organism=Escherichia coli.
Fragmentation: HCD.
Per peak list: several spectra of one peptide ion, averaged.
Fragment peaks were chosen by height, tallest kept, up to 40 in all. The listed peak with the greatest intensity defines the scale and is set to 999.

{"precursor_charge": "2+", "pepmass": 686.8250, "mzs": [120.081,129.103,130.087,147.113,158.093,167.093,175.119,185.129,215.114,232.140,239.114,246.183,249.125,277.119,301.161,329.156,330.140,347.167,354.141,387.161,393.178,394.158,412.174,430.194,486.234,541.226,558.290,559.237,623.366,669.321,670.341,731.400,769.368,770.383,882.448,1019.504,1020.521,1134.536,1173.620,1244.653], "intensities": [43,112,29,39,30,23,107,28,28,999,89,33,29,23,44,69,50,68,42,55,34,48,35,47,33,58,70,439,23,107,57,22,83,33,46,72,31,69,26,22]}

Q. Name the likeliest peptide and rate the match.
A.
1. THDHILC[Carbamidomethyl]FSSR: very strong

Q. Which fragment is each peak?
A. 120.081 -> imm. F, 158.093 -> y1-NH3, 175.119 -> y1, 239.114 -> b2, 354.141 -> b3, 430.194 -> b7-H2O²⁺, 769.368 -> y6, 770.383 -> y6 13C, 882.448 -> y7, 1019.504 -> y8, 1020.521 -> y8 13C, 1134.536 -> y9

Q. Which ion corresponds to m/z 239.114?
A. m/z 239.114 is due to b2, that is, the first 2 residues (TH), charge 1+.

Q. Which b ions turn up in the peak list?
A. b2 and b3.

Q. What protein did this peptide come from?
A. DNA gyrase subunit A (gyrA, P0AES4), residues 586 to 596.

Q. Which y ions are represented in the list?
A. y1, y6, y7, y8 and y9.